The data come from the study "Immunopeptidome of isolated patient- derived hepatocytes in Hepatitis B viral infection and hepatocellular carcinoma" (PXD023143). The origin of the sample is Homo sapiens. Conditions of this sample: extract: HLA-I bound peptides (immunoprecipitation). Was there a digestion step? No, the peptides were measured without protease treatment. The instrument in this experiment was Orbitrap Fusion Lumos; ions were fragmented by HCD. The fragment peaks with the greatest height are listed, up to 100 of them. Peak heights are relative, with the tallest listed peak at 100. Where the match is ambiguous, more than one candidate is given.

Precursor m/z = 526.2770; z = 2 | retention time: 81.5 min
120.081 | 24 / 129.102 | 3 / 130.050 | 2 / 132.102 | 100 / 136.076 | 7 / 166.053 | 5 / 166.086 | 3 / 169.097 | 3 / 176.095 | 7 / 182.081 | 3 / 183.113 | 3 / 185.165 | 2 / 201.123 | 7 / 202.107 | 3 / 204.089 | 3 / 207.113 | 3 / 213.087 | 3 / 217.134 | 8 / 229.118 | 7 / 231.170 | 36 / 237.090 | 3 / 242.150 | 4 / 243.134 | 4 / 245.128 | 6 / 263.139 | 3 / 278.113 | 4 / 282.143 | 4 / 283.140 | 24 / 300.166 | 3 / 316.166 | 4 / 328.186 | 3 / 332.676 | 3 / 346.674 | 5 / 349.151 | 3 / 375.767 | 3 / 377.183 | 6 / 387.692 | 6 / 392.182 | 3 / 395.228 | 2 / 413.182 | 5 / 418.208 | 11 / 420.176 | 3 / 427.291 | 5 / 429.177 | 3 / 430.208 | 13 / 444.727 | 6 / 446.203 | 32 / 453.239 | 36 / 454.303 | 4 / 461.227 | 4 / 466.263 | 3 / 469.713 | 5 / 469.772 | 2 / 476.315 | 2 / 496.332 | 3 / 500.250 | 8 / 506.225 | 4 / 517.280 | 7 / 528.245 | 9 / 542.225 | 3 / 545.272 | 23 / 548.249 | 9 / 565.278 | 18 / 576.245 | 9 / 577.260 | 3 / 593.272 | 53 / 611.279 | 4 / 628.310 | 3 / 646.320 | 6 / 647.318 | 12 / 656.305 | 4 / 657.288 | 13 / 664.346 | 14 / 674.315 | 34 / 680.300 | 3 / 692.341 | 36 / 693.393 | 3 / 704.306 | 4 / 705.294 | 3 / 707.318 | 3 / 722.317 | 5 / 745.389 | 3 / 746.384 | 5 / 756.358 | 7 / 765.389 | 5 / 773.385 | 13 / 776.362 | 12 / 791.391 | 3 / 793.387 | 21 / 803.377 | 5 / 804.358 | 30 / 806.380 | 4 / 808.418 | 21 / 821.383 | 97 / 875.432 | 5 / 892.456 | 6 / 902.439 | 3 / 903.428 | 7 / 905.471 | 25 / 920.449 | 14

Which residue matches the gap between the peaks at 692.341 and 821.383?
gap=129.042; residue=glutamate (E); residue mass=129.043

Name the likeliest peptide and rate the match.
FPANYVEVL (confidence 95%)

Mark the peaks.
132.10 y(1) | 231.17 y(2) | 245.13 b(2) | 316.17 b(3) | 430.21 b(4) | 593.27 b(5) | 692.34 b(6) | 821.38 b(7) | 920.45 b(8) | 413.18 b(4)-NH3 | 576.25 b(5)-NH3 | 803.38 b(7)-H2O | 804.36 b(7)-NH3 | 902.44 b(8)-H2O | 903.43 b(8)-NH3 | 217.13 a(2) | 565.28 a(5) | 664.35 a(6) | 793.39 a(7) | 892.46 a(8) | 169.10 PA internal | 201.12 VE-CO internal | 229.12 VE internal | 263.14 YV internal | 278.11 NY internal | 283.14 PAN internal | 328.19 VEV internal | 349.15 ANY internal | 377.18 NYV internal | 392.18 YVE internal | 446.20 PANY internal | 506.23 NYVE internal | 545.27 PANYV internal | 674.32 PANYVE internal | 120.08 immonium F | 136.08 immonium Y

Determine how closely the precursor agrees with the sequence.
m/z (calc) = 526.2766; error = +0.8 ppm.

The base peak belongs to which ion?
m/z 132.102 is y(1): the last residue (L), charge 1+.

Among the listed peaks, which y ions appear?
y1 and y2.